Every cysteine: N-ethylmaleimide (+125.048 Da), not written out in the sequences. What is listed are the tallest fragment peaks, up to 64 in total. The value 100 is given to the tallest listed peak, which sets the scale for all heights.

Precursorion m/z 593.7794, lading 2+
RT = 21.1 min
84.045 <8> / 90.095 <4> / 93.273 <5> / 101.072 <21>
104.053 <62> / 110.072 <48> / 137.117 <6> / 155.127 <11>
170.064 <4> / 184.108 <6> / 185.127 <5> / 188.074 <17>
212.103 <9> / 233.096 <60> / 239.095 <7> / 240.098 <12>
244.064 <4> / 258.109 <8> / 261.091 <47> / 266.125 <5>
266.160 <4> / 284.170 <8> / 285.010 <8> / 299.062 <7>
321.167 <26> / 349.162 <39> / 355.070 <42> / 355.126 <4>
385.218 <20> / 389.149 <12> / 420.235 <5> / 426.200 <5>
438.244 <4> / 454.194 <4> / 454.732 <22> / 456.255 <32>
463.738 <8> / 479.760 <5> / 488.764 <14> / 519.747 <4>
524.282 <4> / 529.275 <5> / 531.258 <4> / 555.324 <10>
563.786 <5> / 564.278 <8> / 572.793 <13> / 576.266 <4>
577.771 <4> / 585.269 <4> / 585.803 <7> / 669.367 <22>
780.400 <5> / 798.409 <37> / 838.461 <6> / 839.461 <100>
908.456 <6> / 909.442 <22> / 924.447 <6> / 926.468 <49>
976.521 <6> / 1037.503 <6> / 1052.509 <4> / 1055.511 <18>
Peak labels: y1 +K[Label:13C(6)15N(2)] (155.13), y2 +E (284.17), y3 +T (385.22), y4 +A (456.26), y5 +V (555.32), y6 +N (669.37), y7 +E (798.41), y8 +Q (926.47), y8++ (463.74), y9 +E (1055.51), b2 +ME (261.09), b3 +Q (389.15), y1-H2O (137.12), y2-H2O (266.16), y4-H2O (438.24), y7-H2O (780.40), y8-H2O (908.46), y8-NH3 (909.44), y8-H2O++ (454.73), y9-H2O (1037.50), y9-NH3++ (519.75), a2 (233.10), p-NH3++ (585.27), internal EQ-H2O (240.10), internal EQ (258.11), imm. E-H2O (84.05), imm. Q (101.07), imm. M (104.05)
Best match: MEQENVATEK[Label:13C(6)15N(2)] (prob. 0.99)
Precursor mass error: +1.3 ppm | Explained intensity: 54% | Bonds covered: 9 of 9 | Order not fixed by the main ion series: none

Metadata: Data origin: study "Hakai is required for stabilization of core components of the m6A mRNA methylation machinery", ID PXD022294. The analysed material came from Drosophila melanogaster. Experimental condition: strain: S2R+; material: cells; silac mix: Hakai knockdown (heavy) vs lacZ control knockdown (light), forward. The sample was digested using trypsin. Tandem mass spectra were obtained on Q Exactive Plus by means of HCD fragmentation.